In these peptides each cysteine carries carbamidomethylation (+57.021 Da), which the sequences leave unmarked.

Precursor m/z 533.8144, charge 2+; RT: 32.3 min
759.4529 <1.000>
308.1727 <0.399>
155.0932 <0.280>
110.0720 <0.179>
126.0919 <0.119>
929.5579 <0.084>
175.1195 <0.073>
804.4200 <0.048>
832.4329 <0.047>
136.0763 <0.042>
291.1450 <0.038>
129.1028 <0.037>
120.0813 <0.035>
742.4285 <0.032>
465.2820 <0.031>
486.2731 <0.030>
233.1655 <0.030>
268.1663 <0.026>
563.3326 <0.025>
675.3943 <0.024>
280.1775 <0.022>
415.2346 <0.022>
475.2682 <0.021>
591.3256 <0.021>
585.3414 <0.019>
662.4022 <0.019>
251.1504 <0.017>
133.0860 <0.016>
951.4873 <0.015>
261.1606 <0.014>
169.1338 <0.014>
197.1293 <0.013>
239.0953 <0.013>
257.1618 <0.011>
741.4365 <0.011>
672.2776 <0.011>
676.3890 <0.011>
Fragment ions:
mz,ion
759.4529,y7
308.1727,b2
110.0720,H immonium
175.1195,y1
291.1450,b2-NH3
120.0813,F immonium
742.4285,y7-NH3
486.2731,int PVAFA
268.1663,int PVA
563.3326,y5
280.1775,a2
415.2346,int PVAF
475.2682,y4-NH3
585.3414,int PVAFAV
662.4022,y6
169.1338,int PV-CO
197.1293,int PV
257.1618,y2-NH3
Peptide call: [Acetyl]-HKPVAFAVR (55%); alternatively HK[Acetyl]PVAFAVR (45%)
Source protein: Voltage-dependent L-type calcium channel subunit beta-3 (CACNB3, P54284)
Species: Homo sapiens

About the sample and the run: The sample was prepared from Homo sapiens. Digestion protease: trypsin. Method used for fragmentation: HCD.